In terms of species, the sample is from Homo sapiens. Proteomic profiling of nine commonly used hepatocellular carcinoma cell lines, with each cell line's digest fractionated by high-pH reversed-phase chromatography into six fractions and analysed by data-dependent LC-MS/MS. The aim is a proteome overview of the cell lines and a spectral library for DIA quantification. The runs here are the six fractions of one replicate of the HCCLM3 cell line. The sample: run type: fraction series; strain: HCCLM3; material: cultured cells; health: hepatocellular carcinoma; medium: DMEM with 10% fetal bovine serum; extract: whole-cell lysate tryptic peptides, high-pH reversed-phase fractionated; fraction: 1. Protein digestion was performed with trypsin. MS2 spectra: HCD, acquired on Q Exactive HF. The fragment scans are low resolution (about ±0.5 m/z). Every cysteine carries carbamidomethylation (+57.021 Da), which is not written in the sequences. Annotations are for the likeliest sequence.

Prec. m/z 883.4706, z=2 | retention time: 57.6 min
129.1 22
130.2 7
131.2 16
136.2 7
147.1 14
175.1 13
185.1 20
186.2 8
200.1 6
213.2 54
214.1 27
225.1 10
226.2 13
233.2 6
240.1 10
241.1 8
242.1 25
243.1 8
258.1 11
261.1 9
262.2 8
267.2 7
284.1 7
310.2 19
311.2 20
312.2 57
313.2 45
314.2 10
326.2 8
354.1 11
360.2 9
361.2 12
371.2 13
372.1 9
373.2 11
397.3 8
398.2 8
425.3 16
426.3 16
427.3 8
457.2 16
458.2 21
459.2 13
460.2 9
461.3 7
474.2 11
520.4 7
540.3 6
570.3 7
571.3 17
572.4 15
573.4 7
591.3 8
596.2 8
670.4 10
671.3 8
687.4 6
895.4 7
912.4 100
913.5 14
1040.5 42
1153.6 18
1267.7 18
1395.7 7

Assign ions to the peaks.
175.1 -> y1, 225.1 -> b2-NH3, 242.1 -> b2, 354.1 -> b3-NH3, 371.2 -> b3, 457.2 -> y7^2+, 540.3 -> y4, 596.2 -> b5-NH3, 670.4 -> y5-NH3, 687.4 -> y5, 895.4 -> y7-NH3, 912.4 -> y7, 913.5 -> y7 13C, 1040.5 -> y8, 1153.6 -> y9, 1267.7 -> y10, 1395.7 -> y11

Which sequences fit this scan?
{"LQEQNIKPQFFAFR": 0.99}

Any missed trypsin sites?
Missed cleavages: none.